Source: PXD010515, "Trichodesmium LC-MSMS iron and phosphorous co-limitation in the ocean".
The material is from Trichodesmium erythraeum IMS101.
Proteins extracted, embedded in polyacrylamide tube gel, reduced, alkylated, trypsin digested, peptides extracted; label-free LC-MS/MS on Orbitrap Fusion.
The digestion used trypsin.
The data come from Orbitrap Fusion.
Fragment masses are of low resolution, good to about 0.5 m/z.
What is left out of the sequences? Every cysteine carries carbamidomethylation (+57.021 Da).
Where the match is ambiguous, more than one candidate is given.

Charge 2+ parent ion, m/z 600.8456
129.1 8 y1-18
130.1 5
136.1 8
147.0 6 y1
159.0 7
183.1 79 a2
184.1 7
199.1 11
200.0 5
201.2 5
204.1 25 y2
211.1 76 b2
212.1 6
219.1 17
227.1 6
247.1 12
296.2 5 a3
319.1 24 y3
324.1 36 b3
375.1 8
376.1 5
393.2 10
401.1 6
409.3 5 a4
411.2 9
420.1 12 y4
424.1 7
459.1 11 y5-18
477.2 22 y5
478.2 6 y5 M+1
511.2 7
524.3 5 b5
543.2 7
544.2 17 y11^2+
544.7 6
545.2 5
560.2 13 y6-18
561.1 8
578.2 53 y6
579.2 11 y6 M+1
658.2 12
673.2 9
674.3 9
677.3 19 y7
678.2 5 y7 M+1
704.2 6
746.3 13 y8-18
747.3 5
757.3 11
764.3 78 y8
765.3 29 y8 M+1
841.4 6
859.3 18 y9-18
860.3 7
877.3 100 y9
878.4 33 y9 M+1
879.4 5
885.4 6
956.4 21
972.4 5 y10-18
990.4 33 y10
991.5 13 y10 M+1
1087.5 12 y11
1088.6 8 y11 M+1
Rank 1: IPILSVTGTN[+0.9840]GK (firm, 99%)
Modified residues: deamidation on N10; Formula: C53H93N13O18; Matched intensity: 75%; Backbone bonds with an ion: 11 of 11; Protein match: Cyanophycin synthetase (Tery_1965, Q113V7); Position in protein: 488-499; Protein's organism: Trichodesmium erythraeum; Stretches of unproven order: none